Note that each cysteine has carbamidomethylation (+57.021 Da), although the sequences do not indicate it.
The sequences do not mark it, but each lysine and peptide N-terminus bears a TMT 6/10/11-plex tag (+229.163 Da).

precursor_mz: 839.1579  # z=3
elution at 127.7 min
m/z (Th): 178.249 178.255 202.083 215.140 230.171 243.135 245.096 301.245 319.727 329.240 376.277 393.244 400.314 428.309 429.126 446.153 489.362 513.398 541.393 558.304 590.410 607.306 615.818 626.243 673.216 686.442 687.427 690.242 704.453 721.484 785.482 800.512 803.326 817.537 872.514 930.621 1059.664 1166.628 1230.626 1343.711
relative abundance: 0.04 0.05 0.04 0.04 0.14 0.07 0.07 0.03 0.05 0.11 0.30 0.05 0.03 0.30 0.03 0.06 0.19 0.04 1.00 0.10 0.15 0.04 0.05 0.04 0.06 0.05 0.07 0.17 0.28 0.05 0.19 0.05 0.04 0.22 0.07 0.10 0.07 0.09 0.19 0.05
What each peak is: {"376.277": "y1 +K", "489.362": "y2 +L", "590.410": "y3 +T", "704.453": "y4 +N", "817.537": "y5 +I", "930.621": "y6 +I", "1059.664": "y7 +E", "329.240": "b1 +V", "428.309": "b2 +V", "541.393": "b3 +L", "785.482": "b5 +PM[Oxidation]", "872.514": "b6 +S", "1230.626": "b9 +NED", "1343.711": "b10 +L", "686.442": "y4-H2O", "687.427": "y4-NH3", "800.512": "y5-NH3", "721.484": "b5-CH4SO", "1166.628": "b9-CH4SO", "301.245": "a1", "400.314": "a2", "513.398": "a3", "202.083": "int(SN)", "215.140": "int(TL)", "243.135": "int(LE)", "245.096": "int(PM[Oxidation])", "446.153": "int(SNED)", "690.242": "int(PM[Oxidation]SNED)", "230.171": "cleaved tag"}
Sequences that fit: {"VVLPM[Oxidation]SNEDLLEIINTLK": "99%"}
Modified residues: oxidation on M5; Elemental formula: C107[13C]8H197N23[15N]2O34S; Calculated monoisotopic mass: 2514.4385 Da; Precursor error: +5.3 ppm; Share of listed intensity explained: 88%; Order not shown by the fragments: P4-M5, N7-D9

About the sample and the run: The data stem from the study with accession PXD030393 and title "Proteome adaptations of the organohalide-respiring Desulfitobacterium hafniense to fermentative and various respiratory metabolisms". Sample source (organism): Desulfitobacterium hafniense DCB-2. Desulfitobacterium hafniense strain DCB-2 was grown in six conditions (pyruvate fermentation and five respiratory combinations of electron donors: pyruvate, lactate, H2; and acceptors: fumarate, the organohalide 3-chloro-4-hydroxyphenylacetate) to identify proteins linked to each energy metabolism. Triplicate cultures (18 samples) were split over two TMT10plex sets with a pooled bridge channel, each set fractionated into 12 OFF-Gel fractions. Sample conditions: strain: DCB-2; material: cells; extract: OFF-Gel peptide fraction; fraction: 01. Cleavage enzyme: trypsin. Fragmentation was carried out by HCD, with Orbitrap Fusion Lumos as the instrument.